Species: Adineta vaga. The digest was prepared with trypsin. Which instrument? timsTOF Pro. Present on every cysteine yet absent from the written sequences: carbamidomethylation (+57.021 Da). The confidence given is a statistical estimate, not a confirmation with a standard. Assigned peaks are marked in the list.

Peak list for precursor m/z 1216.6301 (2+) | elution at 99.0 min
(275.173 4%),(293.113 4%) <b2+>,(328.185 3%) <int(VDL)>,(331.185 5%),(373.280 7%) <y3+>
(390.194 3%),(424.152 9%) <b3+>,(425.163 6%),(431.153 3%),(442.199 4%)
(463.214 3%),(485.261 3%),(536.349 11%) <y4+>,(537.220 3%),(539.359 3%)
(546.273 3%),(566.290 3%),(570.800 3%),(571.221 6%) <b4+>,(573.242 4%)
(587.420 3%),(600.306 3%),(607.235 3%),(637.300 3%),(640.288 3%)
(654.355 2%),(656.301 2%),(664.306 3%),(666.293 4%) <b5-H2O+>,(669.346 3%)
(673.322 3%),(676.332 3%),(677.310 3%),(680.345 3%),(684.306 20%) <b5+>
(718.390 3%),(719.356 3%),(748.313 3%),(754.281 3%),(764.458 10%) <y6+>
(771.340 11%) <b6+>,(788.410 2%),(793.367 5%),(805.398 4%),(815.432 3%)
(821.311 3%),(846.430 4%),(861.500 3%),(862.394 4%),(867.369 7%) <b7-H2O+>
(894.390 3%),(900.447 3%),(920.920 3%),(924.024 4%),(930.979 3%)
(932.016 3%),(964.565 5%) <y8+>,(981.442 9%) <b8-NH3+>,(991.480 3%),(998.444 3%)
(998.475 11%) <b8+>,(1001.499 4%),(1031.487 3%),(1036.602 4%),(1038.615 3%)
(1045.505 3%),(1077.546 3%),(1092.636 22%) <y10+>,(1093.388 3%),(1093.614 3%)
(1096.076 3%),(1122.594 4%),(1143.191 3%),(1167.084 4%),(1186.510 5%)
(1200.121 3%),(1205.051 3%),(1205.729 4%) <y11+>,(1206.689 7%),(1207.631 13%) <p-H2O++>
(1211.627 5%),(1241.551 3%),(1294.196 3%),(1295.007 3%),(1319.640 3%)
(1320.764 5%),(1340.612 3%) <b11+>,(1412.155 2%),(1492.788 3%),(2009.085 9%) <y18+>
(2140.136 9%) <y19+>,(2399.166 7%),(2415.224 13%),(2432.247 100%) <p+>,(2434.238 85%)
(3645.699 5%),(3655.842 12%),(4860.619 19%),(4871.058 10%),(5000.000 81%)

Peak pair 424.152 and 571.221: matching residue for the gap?
The distance between the peaks is 147.069, which fits the residue mass of phenylalanine (F), 147.068.

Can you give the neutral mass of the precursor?
In daltons, 2431.246, from (m/z − 1.00728) × 2.

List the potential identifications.
1. EYMFLSNIDNLGATVDLYILK | 0.98

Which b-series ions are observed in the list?
b2, b3, b4, b5, b6, b8 and b11.

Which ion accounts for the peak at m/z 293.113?
The peak at m/z 293.113 is b2+: the first 2 residues (EY), charge 1+.

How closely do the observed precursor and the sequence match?
The calculated m/z equals 1216.6245; accordingly, the error equals +4.6 ppm.